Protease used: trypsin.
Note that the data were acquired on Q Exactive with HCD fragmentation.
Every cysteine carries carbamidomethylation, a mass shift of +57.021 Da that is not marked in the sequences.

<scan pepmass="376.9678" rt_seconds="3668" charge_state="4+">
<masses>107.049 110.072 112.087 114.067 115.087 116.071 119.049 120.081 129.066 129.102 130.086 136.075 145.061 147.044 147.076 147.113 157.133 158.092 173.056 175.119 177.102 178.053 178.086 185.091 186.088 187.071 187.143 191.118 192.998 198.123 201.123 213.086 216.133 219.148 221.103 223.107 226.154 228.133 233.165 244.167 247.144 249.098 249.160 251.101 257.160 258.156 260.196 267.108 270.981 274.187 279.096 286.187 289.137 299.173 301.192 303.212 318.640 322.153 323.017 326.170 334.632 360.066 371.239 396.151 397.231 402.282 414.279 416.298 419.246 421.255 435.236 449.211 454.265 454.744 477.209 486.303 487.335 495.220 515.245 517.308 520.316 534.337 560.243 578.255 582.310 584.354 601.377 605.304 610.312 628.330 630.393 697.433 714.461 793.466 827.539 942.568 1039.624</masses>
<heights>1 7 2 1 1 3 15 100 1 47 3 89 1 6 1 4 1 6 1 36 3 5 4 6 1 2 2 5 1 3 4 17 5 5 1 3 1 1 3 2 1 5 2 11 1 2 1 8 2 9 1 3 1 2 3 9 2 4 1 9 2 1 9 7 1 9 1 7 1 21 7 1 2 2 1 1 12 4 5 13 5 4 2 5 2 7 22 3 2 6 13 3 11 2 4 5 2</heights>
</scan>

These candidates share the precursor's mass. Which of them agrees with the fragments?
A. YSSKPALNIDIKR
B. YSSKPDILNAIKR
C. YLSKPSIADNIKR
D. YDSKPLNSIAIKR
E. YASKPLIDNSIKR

B = YSSKPDILNAIKR.

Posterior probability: 0.99
Explained peaks:
- imm. R-NH3, 112.087
- imm. Y, 136.075
- y1-NH3, 158.092
- y1, 175.119
- a2, 223.107
- y4 2+, 244.167
- b2, 251.101
- y2-NH3, 286.187
- int(LNA), 299.173
- y5 2+, 301.192
- y2, 303.212
- int(PDI), 326.170
- y7 2+, 414.279
- y3, 416.298
- int(KPDI), 454.265
- y4, 487.335
- y9 2+, 520.316
- y10 2+, 584.354
- y5, 601.377
- y6-NH3, 697.433
- y6, 714.461
- y7, 827.539
- y8, 942.568
- y9, 1039.624